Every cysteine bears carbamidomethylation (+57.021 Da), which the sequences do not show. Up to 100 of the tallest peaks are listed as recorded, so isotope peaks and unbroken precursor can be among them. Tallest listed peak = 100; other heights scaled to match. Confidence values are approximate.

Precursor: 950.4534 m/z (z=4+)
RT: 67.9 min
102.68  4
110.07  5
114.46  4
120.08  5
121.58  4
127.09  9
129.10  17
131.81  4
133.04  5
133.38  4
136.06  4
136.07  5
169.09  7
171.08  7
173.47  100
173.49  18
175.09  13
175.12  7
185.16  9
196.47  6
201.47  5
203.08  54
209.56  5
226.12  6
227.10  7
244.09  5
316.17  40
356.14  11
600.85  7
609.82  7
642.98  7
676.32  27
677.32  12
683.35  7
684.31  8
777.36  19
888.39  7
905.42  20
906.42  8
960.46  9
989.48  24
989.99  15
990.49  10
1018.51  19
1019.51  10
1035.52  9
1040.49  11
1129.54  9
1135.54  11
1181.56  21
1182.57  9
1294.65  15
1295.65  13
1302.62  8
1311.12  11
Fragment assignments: imm Y at 136.07, int PA at 169.09, a2 at 175.09, y1 at 175.12, b2 at 203.08, int PE at 227.10, b3 at 316.17, int PEE at 356.14, y6 at 676.32, y6 isotope at 677.32, int PAEEEK at 684.31, y7 at 777.36, y8-NH3 at 888.39, y8 at 905.42, y8 isotope at 906.42, y17^2+ at 989.48, y9 at 1018.51, y9 isotope at 1019.51, y10 at 1181.56, y10 isotope at 1182.57, y11 at 1294.65, y11 isotope at 1295.65
Top hit: AMIVPSS[+79.9663]PSKTPEEVSTPAEEEKLYLQTPTSSER
How sure: outside chance
Other candidates: AMIVPSSPSKT[+79.9663]PEEVSTPAEEEKLYLQTPTSSER [outside chance]; AMIVPSSPSKTPEEVST[+79.9663]PAEEEKLYLQTPTSSER [outside chance]; AMIVPS[+79.9663]SPSKTPEEVSTPAEEEKLYLQTPTSSER [outside chance]
The doubt is over which residue is modified.
Measured neutral mass: 3797.784 Da

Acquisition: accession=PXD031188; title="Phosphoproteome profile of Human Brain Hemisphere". Origin (species): Homo sapiens. Recorded for this sample: material: brain, frontal cortex; hemisphere: right; extract: TiO2 phosphopeptide enrichment. The peptides come from proteins digested with trypsin. Mass spectrometer Orbitrap Fusion, fragmentation HCD.